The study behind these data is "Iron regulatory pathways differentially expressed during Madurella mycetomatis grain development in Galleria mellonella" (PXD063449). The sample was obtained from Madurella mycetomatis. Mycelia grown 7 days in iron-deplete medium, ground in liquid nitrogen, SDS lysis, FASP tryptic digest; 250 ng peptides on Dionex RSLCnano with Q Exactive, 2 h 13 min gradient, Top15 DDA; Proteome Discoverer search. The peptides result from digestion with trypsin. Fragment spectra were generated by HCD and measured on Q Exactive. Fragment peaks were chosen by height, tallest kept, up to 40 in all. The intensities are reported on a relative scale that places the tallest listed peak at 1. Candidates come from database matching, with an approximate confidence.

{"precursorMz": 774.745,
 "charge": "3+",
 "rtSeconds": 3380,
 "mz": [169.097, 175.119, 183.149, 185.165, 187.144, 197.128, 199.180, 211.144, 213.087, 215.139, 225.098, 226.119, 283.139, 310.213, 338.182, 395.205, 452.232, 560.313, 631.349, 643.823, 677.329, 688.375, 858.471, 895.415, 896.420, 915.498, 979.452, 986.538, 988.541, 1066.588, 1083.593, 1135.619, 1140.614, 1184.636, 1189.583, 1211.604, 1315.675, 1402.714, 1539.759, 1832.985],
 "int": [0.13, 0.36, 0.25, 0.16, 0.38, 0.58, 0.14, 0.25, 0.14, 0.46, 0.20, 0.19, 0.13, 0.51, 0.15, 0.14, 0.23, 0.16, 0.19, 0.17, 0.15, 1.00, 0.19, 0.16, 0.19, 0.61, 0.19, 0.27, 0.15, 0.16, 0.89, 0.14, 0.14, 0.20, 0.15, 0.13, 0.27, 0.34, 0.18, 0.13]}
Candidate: ITLIGDAVHSMTPAGGIGANTAVR (99%)
Matched intensity: 70% | Bonds covered: 13 of 23 | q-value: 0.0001 | Protein: Zeaxanthin epoxidase, chloroplastic (MMYC01_209576, A0A175VT00) | Protein positions: 310-333 | Observed mass: 2321.213 Da | Stretches of unproven order: I1-T2, L3-V8, G16-I17, N20-V23
Fragment annotation: 175.119: y1, 560.313: y5, 631.349: y6, 688.375: y7, 858.471: y9, 915.498: y10, 986.538: y11, 1083.593: y12, 1184.636: y13, 1315.675: y14, 1402.714: y15, 1539.759: y16, 215.139: b2, 197.128: b2-H2O, 310.213: b3-H2O, 187.144: a2, 169.097: internal PA, 225.098: internal HS, 226.119: internal PAG, 283.139: internal PAGG, 395.205: internal AVHS